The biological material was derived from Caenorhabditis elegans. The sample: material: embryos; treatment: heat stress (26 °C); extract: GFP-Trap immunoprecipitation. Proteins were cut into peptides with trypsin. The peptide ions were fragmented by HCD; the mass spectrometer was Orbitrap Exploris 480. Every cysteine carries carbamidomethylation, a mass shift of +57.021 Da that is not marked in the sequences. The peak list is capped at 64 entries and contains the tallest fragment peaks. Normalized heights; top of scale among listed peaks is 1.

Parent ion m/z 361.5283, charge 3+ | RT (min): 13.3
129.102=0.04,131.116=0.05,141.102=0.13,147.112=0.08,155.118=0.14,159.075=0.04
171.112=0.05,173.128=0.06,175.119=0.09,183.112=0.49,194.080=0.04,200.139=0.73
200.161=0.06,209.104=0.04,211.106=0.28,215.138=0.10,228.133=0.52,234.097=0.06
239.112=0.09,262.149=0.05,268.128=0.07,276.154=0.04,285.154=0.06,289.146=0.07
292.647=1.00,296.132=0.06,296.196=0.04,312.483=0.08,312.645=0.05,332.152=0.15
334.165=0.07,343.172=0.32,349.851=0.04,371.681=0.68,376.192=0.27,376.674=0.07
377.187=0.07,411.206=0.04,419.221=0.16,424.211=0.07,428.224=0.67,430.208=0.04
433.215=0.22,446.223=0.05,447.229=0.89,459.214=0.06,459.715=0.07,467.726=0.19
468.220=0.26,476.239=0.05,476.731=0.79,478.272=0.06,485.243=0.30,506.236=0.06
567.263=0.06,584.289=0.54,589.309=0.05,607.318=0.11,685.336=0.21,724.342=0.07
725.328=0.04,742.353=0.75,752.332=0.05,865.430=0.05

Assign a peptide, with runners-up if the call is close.
LNLGTHANSR, 99%

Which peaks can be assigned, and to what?
y1 at 175.119, y2 at 262.149, y3 at 376.192, y4 at 447.229, y5 at 584.289, y5^2+ at 292.647, y6 at 685.336, y6^2+ at 343.172, y7 at 742.353, y7^2+ at 371.681, y8^2+ at 428.224, y9^2+ at 485.243, b2 at 228.133, y4-NH3 at 430.208, y5-NH3 at 567.263, y6-H2O^2+ at 334.165, y7-H2O at 724.342, y7-NH3 at 725.328, y8-H2O^2+ at 419.221, y9-H2O^2+ at 476.239, y9-NH3^2+ at 476.731, b2-NH3 at 211.106, b9-NH3^2+ at 446.223, a2 at 200.139, int(GT) at 159.075, int(LG) at 171.112, int(HA) at 209.104, int(TH) at 239.112, int(NLG) at 285.154, int(GTH) at 296.132

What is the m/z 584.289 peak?
For m/z 584.289, the assignment is y5: the last 5 residues (HANSR), charge 1+.

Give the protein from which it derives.
ABC transporter domain-containing protein (abcf-3, Q20306), residues 516 to 525.